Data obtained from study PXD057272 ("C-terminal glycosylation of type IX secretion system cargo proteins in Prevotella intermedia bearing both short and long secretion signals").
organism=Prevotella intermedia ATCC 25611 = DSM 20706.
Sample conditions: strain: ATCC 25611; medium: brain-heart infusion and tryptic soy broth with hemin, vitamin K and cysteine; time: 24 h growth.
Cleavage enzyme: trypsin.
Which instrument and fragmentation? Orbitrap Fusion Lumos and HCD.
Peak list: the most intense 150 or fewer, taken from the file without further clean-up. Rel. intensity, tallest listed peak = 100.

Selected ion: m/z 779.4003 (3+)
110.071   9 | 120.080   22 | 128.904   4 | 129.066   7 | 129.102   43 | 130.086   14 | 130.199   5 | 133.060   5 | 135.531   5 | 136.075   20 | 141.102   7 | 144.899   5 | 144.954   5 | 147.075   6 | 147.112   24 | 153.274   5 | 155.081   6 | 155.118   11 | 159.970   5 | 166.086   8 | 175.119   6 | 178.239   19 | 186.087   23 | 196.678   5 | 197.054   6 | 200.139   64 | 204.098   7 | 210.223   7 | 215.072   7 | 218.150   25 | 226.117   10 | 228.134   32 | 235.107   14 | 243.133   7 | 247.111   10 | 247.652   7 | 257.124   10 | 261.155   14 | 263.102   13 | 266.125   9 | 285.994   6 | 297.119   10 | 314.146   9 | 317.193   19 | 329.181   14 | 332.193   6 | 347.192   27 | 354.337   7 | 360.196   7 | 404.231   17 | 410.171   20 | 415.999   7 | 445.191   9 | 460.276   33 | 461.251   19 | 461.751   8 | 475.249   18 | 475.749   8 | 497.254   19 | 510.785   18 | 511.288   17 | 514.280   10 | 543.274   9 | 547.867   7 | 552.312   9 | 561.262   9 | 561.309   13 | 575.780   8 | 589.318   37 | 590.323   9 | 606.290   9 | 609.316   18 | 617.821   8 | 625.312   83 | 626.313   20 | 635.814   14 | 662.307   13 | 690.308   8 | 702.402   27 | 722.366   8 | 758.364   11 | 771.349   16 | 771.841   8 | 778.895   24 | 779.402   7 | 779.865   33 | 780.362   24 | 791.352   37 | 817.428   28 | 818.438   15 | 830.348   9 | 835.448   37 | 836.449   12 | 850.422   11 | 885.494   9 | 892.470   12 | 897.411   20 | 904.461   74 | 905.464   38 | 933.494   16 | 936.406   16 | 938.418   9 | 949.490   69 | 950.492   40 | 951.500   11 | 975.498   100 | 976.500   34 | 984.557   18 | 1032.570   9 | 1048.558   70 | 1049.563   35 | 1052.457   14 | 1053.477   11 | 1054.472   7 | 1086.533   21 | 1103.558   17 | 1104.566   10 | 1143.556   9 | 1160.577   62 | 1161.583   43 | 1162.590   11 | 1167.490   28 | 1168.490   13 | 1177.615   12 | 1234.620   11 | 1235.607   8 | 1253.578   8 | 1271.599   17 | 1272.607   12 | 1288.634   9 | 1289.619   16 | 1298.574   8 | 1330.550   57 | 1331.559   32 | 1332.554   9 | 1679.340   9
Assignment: VM(ox)IHQPLGGVQGQASDIEIEAK (99%)
Modified residues: oxidation on M2
Chemical formula: C100H166N28O34S
Matched intensity: 59%
Backbone bonds with an ion: 20 of 21
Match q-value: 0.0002
Source protein: ATP-dependent Clp protease proteolytic subunit (clpP, A0A2M8M9X5)
Residues: 147-168
Measured neutral mass: 2335.179 Da
Stretches of unproven order: V1-M2
Peak identities:
* 975.498 = y9
* 625.312 = b5
* 904.461 = y8
* 1048.558 = b10
* 949.490 = b9
* 200.139 = y2-H2O
* 1160.577 = y11
* 1161.583 = y11 M+1
* 129.102 = y1-H2O
* 950.492 = b9 M+1
* 905.464 = y8 M+1
* 835.448 = b7
* 589.318 = y5
* 1049.563 = b10 M+1
* 976.500 = y9 M+1
* 460.276 = y4
* 817.428 = y7
* 347.192 = y3
* 702.402 = y6
* 218.150 = y2
* 147.112 = y1
* 186.087 = internal QG
* 1086.533 = y10-NH3
* 626.313 = b5 M+1
* 497.254 = b4
* 984.557 = b10-CH4SO
* 475.249 = b9^2
* 1271.599 = y12-NH3
* 1103.558 = y10
* 818.438 = y7 M+1
* 329.181 = y3-H2O
* 130.086 = y1-NH3
* 635.814 = y12-H2O^2
* 561.309 = b5-CH4SO
* 836.449 = b7 M+1
* 1272.607 = y12-NH3 M+1
* 892.470 = b8
* 1162.590 = y11 M+2
* 951.500 = b9 M+2
* 226.117 = internal QP
* 257.124 = internal GQA
* 1104.566 = y10 M+1
* 247.111 = b2
* 543.274 = y10-H2O^2
* 314.146 = internal QGQ
* 110.071 = imm(H)
* 885.494 = b9-CH4SO
* 266.125 = internal HQ
* 1288.634 = y12
* 590.323 = y5 M+1
* 1143.556 = y11-NH3
* 445.191 = internal SDIE
* 552.312 = internal PLGGVQ
* 475.749 = b9^2 M+1
* 722.366 = b6
* 360.196 = b3
* 243.133 = internal IE
* 779.402 = precursor^3
Further peaks fit a co-eluting peptide: NIYDNFTEEDAAR, charge 2, m/z 779.34; its peaks: y1 175.119, b2 228.134, y3 317.193, y5 561.262, y6 690.308, y7 791.352, y8 938.418, y9 1052.457, y10 1167.490, y11 1330.550